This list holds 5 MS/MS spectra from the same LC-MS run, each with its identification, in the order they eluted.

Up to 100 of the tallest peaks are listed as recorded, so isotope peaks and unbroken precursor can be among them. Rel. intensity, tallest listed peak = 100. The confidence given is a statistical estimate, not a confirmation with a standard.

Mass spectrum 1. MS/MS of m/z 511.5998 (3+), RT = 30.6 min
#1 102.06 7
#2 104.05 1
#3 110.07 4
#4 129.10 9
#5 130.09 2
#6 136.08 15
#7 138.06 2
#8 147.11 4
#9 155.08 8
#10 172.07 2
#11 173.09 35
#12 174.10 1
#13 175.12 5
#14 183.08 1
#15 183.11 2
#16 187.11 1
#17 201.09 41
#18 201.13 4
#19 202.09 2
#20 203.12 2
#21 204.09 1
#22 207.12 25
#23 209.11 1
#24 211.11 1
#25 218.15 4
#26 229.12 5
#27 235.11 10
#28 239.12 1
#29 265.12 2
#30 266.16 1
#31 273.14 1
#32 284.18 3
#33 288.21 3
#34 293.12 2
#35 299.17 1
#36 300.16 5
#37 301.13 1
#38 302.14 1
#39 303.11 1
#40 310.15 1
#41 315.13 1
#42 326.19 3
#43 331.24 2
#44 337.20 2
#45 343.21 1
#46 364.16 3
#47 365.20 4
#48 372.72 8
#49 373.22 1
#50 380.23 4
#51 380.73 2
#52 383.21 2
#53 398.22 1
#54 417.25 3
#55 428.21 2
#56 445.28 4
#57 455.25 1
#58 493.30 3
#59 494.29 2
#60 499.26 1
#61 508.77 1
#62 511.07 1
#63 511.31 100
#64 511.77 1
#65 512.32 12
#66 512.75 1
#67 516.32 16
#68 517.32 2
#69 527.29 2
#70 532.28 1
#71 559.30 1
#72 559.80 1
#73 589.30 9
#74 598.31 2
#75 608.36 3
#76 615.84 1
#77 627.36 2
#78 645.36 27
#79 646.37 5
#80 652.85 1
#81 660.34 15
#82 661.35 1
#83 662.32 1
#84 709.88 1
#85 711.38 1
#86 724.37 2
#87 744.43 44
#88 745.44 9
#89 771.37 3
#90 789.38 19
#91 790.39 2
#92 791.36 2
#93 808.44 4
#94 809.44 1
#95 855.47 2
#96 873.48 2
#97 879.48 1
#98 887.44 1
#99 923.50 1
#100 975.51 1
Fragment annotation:
y1 147.11
y2 284.18
y5 598.31
y6 711.38
y7 808.44
y8 879.48
y9²⁺ 508.77
y10²⁺ 559.30
y11²⁺ 615.84
y13²⁺ 709.88
b2 172.07
b3 303.11
y1-H2O 129.10
y1-NH3 130.09
y2-H2O 266.16
immonium M 104.05
immonium H 110.07
y10²⁺ iso1 559.80
y7 iso1 809.44
Best match: NGMITHAPLAQDHK [good, 90%]
Apparently also in the isolation window: AYEAGDEIR (2+, m/z 512.25): y1 175.12, b2 235.11, y2 288.21, b3 364.16, y3 417.25, y4 532.28, y5 589.30, y6 660.34, y7 789.38

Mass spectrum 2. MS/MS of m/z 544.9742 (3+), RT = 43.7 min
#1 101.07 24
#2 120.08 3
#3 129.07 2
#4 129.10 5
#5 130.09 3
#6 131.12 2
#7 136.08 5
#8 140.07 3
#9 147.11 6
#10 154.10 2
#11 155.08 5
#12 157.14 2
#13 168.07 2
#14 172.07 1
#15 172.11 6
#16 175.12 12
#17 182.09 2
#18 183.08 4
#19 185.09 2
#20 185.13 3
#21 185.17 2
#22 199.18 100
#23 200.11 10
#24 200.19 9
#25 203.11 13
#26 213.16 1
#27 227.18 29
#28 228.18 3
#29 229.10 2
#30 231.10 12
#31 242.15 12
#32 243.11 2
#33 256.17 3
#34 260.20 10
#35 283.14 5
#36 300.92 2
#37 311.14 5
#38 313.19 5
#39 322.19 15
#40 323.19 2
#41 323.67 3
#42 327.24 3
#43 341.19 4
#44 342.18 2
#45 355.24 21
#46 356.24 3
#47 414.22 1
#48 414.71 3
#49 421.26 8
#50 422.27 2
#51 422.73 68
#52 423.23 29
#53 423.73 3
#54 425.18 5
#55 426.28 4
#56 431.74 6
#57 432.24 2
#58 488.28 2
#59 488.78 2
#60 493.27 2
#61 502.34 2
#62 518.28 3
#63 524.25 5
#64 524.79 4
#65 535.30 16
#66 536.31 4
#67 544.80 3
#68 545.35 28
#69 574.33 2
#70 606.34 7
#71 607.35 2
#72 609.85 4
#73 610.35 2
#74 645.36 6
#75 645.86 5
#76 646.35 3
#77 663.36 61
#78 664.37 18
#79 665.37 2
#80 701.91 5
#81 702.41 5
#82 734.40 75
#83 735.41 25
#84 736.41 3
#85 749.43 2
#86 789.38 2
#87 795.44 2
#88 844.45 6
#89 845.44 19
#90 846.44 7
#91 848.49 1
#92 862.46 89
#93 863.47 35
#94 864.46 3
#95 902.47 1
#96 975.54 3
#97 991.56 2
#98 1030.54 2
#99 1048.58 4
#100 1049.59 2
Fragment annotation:
y1 147.11
y2 260.20
y6 795.44
y8 991.56
y9 1048.58
y9²⁺ 524.79
y10²⁺ 574.33
y11²⁺ 609.85
y12²⁺ 645.36
y13²⁺ 701.91
b2 231.10
y1-H2O 129.10
y1-NH3 130.09
a2 203.11
immonium Y 136.08
y11²⁺ iso1 610.35
y12²⁺ iso1 645.86
y13²⁺ iso1 702.41
y9 iso1 1049.59
Best match: TEIAAVGPVKEYDLK [good, 90%]
Apparently also in the isolation window: LIQAGANVFR (2+, m/z 544.82): y1 175.12, b2 227.18, y2 322.19, b3 355.24, y3 421.26, b4 426.28, y4 535.30, y5 606.34, y6 663.36, y7 734.40, y8 862.46, y9 975.54

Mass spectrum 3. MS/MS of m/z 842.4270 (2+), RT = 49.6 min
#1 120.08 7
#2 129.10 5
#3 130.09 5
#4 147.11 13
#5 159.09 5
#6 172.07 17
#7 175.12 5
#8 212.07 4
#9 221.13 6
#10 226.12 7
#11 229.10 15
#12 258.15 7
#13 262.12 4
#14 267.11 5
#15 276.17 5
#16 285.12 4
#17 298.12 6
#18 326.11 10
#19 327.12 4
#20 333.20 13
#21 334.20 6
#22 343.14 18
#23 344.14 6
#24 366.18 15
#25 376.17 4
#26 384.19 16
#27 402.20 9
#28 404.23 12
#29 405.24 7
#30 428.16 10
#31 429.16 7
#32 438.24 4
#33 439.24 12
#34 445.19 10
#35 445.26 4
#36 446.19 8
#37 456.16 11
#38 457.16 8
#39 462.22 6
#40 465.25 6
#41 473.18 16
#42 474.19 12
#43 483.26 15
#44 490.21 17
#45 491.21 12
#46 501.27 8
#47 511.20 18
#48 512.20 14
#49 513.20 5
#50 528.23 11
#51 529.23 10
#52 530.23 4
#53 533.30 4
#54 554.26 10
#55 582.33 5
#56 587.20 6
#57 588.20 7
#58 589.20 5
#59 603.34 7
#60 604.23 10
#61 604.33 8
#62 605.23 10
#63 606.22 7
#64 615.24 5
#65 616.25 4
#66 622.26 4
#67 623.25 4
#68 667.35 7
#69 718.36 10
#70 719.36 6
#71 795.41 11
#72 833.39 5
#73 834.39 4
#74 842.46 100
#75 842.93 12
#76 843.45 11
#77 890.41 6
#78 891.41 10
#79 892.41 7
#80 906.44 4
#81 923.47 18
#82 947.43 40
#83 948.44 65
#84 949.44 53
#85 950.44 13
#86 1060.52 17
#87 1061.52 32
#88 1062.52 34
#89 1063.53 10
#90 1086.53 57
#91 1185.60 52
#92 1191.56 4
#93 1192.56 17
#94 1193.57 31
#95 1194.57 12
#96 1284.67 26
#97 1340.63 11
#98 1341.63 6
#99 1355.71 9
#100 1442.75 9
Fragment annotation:
y1 147.11
y4 462.22
y13²⁺ 718.36
y1-H2O 129.10
y1-NH3 130.09
y2-H2O 258.15
y4-NH3 445.19
y9-H2O 1062.52
a2 221.13
immonium F 120.08
y9-H2O iso1 1063.53
Best match: TFAGNLFKDDLEGEK [good, 90%]
Apparently also in the isolation window: NGGNFMIGGDDAQAWK (2+, m/z 840.89): b2 172.07, b3 229.10, y2 333.20, b4 343.14, y3 404.23, b5 490.21, y7 833.39, y8 890.41, y9 947.43, y10 1060.52, y11 1191.56

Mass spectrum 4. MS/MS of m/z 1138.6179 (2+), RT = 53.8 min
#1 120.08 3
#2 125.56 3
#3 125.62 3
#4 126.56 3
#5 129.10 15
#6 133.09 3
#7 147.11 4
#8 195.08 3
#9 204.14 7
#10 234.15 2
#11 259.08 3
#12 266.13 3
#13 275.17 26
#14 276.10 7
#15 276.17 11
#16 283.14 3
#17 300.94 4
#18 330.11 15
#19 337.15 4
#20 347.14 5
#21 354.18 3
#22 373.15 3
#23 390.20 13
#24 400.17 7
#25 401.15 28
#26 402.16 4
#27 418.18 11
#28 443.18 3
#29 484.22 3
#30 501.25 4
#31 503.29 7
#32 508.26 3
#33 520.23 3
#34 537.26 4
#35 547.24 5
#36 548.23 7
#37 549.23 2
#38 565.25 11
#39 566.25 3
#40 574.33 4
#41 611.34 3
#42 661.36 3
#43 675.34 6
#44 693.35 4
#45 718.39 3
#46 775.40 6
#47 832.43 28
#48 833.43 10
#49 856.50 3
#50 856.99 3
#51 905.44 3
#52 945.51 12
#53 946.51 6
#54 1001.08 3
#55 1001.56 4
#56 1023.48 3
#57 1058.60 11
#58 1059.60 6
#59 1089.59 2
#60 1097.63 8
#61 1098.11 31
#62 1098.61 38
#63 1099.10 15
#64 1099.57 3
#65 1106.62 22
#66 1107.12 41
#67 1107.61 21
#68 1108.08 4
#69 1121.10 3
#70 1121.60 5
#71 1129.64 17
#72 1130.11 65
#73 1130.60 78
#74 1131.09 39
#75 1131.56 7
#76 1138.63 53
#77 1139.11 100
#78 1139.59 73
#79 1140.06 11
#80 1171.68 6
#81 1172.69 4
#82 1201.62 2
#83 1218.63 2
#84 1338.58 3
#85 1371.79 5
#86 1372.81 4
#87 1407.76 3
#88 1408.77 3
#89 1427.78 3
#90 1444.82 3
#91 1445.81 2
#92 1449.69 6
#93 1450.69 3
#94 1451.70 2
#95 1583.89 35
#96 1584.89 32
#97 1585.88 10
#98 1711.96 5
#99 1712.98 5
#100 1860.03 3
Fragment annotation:
y1 147.11
y2 204.14
y3 275.17
y4 390.20
y5 503.29
y6 574.33
y7 661.36
y8 718.39
y9 775.40
y10 832.43
y11 945.51
y12 1058.60
y13 1171.68
y15 1371.79
y17 1583.89
y18²⁺ 856.50
b2 276.10
b3 347.14
b4 418.18
b5 565.25
b6 693.35
b8 905.44
b11 1218.63
y1-H2O 129.10
b2-NH3 259.08
b3-CH4SO 283.14
b3-NH3 330.11
b4-CH4SO 354.18
b4-H2O 400.17
b4-NH3 401.15
b5-CH4SO 501.25
b5-H2O 547.24
b5-NH3 548.23
b6-H2O 675.34
b13-NH3 1427.78
a5 537.26
p-CH4SO²⁺ 1106.62
p-NH3²⁺ 1130.11
FK internal 276.17
immonium F 120.08
b4-NH3 iso1 402.16
b5-NH3 iso1 549.23
b5 iso1 566.25
y10 iso1 833.43
y18²⁺ iso1 856.99
y11 iso1 946.51
y12 iso1 1059.60
p-CH4SO²⁺ iso1 1107.12
p-CH4SO²⁺ iso2 1107.61
p-NH3²⁺ iso1 1130.60
y13 iso1 1172.69
y15 iso1 1372.81
y17 iso1 1584.89
y17 iso2 1585.88
Best match: QM(ox)AAFKPDTVILLGGGSALDAGK [firm, 99%]

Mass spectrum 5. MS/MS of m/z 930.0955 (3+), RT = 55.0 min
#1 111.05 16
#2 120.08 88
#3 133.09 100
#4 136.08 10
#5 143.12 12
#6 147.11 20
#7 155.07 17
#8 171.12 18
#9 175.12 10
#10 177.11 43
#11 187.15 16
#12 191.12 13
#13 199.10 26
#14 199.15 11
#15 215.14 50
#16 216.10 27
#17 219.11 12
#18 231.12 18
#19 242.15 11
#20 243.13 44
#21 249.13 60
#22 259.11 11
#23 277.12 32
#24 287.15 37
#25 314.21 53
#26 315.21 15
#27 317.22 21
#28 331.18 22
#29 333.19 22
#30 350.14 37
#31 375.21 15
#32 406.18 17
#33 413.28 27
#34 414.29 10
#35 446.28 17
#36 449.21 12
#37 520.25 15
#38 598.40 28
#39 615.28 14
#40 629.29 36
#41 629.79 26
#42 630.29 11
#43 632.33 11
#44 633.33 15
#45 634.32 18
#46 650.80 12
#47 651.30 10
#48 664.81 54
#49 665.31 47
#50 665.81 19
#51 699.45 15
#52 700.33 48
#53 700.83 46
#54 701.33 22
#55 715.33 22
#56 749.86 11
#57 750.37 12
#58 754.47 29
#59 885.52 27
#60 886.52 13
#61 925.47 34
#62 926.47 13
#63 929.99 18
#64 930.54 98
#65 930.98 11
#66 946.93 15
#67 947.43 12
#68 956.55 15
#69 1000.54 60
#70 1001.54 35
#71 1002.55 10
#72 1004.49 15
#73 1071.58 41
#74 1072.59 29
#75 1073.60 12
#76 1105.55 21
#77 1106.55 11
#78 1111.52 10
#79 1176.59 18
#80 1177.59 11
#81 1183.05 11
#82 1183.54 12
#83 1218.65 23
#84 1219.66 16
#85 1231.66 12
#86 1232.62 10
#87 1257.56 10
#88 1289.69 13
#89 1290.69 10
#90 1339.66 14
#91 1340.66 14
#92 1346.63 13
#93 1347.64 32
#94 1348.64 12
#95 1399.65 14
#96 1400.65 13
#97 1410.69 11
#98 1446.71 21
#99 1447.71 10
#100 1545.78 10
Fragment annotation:
y1 147.11
y6 715.33
y8 925.47
y16²⁺ 946.93
y21²⁺ 1183.05
b2 277.12
b10 1111.52
b2-H2O 259.11
b3-H2O 406.18
a2 249.13
immonium F 120.08
y8 iso1 926.47
y16²⁺ iso1 947.43
Best match: EFFGSSQLSQFM(ox)DQTNPLGEMNHK [good, 90%]
Apparently also in the isolation window: TLVVVDEDNENAILSAR (2+, m/z 929.49): y1 175.12, b2 215.14, b3 314.21, y3 333.19, b4 413.28, y4 446.28, y12 1346.63

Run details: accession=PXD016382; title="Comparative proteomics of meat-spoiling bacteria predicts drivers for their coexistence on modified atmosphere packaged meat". Experimental condition: material: bacterial cells; medium: meat simulation medium; time: exponential growth phase. Enzyme: trypsin. These are HCD spectra acquired on Q Exactive HF-X.